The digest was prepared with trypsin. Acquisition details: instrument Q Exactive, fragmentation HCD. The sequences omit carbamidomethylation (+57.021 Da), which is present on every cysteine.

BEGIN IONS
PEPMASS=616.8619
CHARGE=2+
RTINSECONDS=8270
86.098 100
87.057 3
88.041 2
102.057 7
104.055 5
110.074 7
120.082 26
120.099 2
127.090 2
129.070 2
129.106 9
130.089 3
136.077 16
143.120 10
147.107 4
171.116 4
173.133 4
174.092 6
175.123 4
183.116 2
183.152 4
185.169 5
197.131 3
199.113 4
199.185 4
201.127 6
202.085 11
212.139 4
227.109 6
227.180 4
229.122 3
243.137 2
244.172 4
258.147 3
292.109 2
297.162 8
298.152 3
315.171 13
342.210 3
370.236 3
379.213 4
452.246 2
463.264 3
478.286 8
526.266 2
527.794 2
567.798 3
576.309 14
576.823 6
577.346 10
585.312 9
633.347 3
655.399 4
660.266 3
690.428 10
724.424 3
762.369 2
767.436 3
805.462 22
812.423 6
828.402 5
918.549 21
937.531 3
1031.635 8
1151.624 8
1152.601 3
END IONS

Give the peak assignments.
y1 at 175.12 | y3 at 379.21 | y4 at 478.29 | y5 at 577.35 | y6 at 690.43 | y7 at 805.46 | y8 at 918.55 | y9 at 1031.64 | b2 at 202.09 | b3 at 315.17 | b3-H2O at 297.16 | b5-NH3 at 526.27 | a1 at 87.06 | a2 at 174.09 | SL-H2O internal at 183.12 | SL internal at 201.13 | LD internal at 229.12 | immonium L/I at 86.10 | immonium D at 88.04 | immonium F at 120.08

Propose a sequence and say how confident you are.
NSLLDLVVFGR
Confidence: 0.99

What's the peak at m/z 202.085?
The annotation at m/z 202.085 is b2, which stands for the first 2 residues (NS), charge 1+.

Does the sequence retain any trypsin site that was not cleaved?
No, none.

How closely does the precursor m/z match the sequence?
The calculated m/z equals 616.8535; accordingly, the error equals +13.6 ppm.